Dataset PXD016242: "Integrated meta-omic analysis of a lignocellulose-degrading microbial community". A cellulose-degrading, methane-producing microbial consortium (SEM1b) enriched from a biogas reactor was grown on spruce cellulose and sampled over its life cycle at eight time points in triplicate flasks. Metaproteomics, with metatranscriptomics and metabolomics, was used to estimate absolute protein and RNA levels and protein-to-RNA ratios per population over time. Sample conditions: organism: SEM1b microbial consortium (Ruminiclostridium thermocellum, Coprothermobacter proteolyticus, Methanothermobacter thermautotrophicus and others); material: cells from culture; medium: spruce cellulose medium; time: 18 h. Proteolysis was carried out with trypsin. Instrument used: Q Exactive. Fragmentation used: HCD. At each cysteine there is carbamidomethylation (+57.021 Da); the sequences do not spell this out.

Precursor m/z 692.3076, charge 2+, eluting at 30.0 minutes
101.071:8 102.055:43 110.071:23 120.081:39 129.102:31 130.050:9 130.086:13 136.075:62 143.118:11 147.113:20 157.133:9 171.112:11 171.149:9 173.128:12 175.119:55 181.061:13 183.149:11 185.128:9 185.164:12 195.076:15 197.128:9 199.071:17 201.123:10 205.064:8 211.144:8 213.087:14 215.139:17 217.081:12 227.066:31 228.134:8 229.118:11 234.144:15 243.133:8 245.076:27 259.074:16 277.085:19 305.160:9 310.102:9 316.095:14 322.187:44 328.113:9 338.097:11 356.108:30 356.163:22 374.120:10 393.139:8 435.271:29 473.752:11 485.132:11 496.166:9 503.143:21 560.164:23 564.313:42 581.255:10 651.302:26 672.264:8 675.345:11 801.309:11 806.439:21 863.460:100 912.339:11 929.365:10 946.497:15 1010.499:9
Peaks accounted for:
mz,ion
175.119,y1+ +R
322.187,y2+ +F
435.271,y3+ +I
564.313,y4+ +E
806.439,y6+ +LE
863.460,y7+ +G
1010.499,y8+ +M(ox)
245.076,b2+ +ED
374.120,b3+ +E
305.160,y2-NH3+
675.345,y5-H2O+
946.497,y8-CH4SO+
227.066,b2-H2O+
356.108,b3-H2O+
503.143,b4-H2O+
560.164,b5-H2O+
102.055,a1+
217.081,a2+
143.118,int GL-CO
171.112,int GL
205.064,int M(ox)G
215.139,int LE-CO
243.133,int LE
259.074,int EM(ox)-H2O
277.085,int EM(ox)
120.081,imm(F)
Leading candidate: EDEM(ox)GLEEIFR
Certainty: 99%
Matched intensity: 56%; Bonds covered: 8 of 10; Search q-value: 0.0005; Taxon: Acetivibrio thermocellus; Neutral mass: 1382.601 Da; Residues the ladder does not order: E1-D2, L6-E7